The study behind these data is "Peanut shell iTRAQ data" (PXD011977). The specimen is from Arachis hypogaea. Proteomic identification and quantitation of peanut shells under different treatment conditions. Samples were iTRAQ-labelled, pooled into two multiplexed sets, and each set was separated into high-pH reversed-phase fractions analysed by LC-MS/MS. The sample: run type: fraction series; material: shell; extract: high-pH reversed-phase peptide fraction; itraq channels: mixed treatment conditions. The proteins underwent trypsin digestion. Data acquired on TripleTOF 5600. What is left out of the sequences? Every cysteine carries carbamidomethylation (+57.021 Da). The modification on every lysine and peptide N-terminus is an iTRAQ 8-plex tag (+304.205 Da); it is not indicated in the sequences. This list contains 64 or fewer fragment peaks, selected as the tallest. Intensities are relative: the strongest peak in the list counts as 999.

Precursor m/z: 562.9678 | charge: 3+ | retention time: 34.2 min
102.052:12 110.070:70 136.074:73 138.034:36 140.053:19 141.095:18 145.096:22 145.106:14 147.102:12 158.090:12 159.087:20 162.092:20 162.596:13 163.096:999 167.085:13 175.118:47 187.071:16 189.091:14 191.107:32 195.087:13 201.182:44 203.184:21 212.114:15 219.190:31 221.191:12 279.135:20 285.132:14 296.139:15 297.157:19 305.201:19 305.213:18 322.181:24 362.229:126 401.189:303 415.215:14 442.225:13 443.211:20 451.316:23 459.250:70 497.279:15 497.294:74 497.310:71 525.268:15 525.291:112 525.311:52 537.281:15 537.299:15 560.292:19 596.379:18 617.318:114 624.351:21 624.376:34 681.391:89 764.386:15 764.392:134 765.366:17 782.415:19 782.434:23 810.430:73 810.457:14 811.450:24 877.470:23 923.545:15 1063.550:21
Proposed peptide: GYVGEIFGTHFR
How sure: 99%
Next best: none
Mods: only the fixed ones
Elemental formula: C72[13C]7H115N20[15N]O20
Theoretical neutral mass: 1685.8832 Da
Precursor mass error: -1.0 ppm
Explained intensity: 31%
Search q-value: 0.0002
Observed mass: 1685.882 Da
Explained peaks: b1 at 362.23; y5 at 617.32; b2 at 525.29; b4 at 681.39; imm. Y at 136.07; b5 at 810.43; a2 at 497.31; imm. H at 110.07; y3 at 459.25; y1 at 175.12; b3 at 624.38; a5 at 782.43; y7 at 877.47; y9 at 1063.55; y4 at 560.29; intact tag at 305.21; a3 at 596.38; y6 at 764.39; y3-NH3 at 442.23; y1-NH3 at 158.09